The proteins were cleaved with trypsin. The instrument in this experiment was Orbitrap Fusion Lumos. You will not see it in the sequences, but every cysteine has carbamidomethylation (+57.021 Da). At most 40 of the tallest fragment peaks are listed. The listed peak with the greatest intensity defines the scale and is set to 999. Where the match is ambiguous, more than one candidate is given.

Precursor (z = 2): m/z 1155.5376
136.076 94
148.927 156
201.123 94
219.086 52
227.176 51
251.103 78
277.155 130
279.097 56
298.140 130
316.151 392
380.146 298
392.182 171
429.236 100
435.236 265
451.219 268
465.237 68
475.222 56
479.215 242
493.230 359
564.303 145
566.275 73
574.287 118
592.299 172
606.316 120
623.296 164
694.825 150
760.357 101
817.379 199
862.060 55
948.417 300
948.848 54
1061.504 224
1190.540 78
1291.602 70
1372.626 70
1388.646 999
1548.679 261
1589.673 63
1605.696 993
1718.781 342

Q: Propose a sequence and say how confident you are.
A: VTDYLIGCPTEIMGHGMPYR, 99%

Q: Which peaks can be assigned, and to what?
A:
435.236 y3
566.275 y4
623.296 y5
760.357 y6
817.379 y7
948.417 y8
1061.504 y9
1190.540 y10
1291.602 y11
1388.646 y12
694.825 y12++
1548.679 y13
1605.696 y14
1718.781 y15
201.123 b2
316.151 b3
479.215 b4
592.299 b5
298.140 b3-H2O
574.287 b5-H2O
451.219 a4
564.303 a5
227.176 int(LI)
251.103 int(DY-CO)
277.155 int(YL)
279.097 int(DY)
380.146 int(TDY)
392.182 int(DYL)
475.222 int(TEIM)
493.230 int(TDYL)
136.076 immonium Y

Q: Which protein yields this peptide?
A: Clostripain-related protein (PI172_0244, A0AAD1F6E7), residues 244 to 263; number of other genes with the same peptide: 13.

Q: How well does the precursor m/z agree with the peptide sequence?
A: Referenced to the computed m/z of 1155.5394, the error is -1.6 ppm.

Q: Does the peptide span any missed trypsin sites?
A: No missed cleavages.

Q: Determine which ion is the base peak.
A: The ion observed at m/z 1388.646 is y12. It represents the last 12 residues (PTEIMGHGMPYR), charge 1+.